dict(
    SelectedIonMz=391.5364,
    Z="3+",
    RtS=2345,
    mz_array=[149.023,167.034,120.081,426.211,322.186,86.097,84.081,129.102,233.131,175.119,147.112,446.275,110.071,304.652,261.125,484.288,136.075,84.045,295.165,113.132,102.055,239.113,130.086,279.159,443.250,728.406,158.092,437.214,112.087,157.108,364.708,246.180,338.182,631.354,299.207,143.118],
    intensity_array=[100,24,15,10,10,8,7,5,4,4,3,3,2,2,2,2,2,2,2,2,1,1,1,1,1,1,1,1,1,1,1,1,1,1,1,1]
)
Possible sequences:
- RRFEFDFR (99%)
Modifications: none | Intensity explained: 22% | Bonds covered: 5 of 7 | Source protein: GRB10-interacting GYF protein 2 (GIGYF2, Q6Y7W6) | Precursor neutral mass: 1171.587 Da
Peak assignments: y1 (175.119), y2 (322.186), y3 (437.214), b2 2+ (157.108), b4 2+ (295.165), b6 2+ (426.211), y1-NH3 (158.092), b3-NH3 (443.250), immonium E-H2O (84.045), immonium E (102.055), immonium R-NH3 (112.087), immonium F (120.081)
Probable co-eluting peptide: KGLFPFTHVK [z=3] - y1 (147.112), y2 (246.180), b3 (299.207), b4 (446.275), y4 (484.288), y5 (631.354), y6 (728.406)

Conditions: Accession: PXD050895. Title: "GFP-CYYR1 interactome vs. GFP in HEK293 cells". Taxon: Homo sapiens. GFP-Trap pull-down from transfected HEK293 lysates, on-bead trypsin/LysC digestion, C18 StageTip desalting; nanoLC (50 cm C18, 91 min gradient) on Q Exactive HF-X, data-dependent top-20 HCD, label-free quantification. Digestion was done with trypsin. Acquisition: HCD on Q Exactive HF-X.